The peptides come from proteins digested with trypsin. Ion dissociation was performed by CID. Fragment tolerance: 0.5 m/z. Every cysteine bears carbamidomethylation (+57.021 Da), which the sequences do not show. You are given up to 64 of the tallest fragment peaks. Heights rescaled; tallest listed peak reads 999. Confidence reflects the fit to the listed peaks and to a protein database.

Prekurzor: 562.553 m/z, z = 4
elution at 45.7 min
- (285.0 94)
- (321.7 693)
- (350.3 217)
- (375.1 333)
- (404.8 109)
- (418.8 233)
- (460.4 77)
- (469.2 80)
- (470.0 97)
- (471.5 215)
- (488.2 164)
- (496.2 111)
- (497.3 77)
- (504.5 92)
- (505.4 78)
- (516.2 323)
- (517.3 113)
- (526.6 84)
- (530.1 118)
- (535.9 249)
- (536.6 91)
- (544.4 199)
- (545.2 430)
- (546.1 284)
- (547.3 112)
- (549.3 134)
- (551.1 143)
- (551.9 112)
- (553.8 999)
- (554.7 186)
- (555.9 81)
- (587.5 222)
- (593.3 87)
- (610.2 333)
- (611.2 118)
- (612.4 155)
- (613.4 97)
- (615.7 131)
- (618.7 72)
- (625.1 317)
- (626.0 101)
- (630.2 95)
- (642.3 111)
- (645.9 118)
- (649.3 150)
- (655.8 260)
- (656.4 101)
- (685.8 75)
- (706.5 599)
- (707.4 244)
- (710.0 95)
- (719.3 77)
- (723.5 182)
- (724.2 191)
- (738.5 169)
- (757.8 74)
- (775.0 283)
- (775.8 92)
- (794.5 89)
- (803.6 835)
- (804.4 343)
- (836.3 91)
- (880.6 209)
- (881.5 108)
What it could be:
1) INHGEWVTSVKPSLGPGIAER - 0.99
Calculated mass: 2246.1808 Da
Cleavages seen: 9 of 20
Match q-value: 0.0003
Precursor neutral mass: 2246.183 Da
Order not fixed by the main ion series: I1-E5, W6-V7, V10-L14, A19-R21
Marked peaks: 803.6 b15^2 | 321.7 y6^2 | 706.5 y14^2 | 545.2 y5 | 375.1 y3 | 625.1 b18^3 | 775.0 b14^2 | 655.8 y13^2 | 418.8 b7^2 | 880.6 b17^2 | 488.2 y4 | 612.4 y12^2 | 551.1 b5 | 642.3 y6 | 836.3 b7 | 794.5 y8-18 or b15-18^2 | 719.3 b6-18